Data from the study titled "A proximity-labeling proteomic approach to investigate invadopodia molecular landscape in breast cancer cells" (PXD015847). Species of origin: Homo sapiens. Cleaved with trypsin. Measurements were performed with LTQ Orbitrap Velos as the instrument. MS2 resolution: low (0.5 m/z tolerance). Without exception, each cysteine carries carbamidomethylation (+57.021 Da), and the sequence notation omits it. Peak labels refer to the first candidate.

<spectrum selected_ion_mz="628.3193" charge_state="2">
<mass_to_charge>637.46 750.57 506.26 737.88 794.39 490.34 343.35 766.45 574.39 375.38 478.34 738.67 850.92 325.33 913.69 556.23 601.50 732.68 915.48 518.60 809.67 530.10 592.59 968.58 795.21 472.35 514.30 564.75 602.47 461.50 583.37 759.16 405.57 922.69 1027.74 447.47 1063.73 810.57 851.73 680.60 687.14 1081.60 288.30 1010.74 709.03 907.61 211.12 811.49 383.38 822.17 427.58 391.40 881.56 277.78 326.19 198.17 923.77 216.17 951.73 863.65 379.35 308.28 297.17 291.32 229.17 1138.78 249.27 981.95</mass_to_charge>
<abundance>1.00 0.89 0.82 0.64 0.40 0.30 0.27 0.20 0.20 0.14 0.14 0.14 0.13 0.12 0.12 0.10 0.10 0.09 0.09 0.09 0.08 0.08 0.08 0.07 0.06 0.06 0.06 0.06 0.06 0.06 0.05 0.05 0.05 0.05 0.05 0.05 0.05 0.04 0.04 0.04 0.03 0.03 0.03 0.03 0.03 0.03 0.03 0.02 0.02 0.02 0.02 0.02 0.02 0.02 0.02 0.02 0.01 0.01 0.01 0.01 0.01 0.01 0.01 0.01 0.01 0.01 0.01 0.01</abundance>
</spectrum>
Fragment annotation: y2 +LR = 288.30; y3 +S = 375.38; y4 +D = 490.34; y5 +F = 637.46; y6 +I = 750.57; y7 +Y = 913.69; y8 +N = 1027.74; y8^2 = 514.30; b3 +(fo)-VTN = 343.35; b4 +Y = 506.26; b6 +IF = 766.45; b7 +D = 881.56; b8 +S = 968.58; b9 +L = 1081.60; y4-H2O = 472.35; y6-H2O = 732.68; y8-NH3 = 1010.74; b2-H2O = 211.12; b3-H2O = 325.33; b5-H2O = 601.50; b9-H2O = 1063.73; a4 = 478.34
Suggested sequence: (fo)-VTNYIFDSLR
Estimated confidence: high
Close rivals: none in contention
Monoisotopic mass: 1254.6245 Da | Precursor error: -0.3 ppm | Backbone bonds with an ion: 8 of 9 | Residues the ladder does not order: V1-T2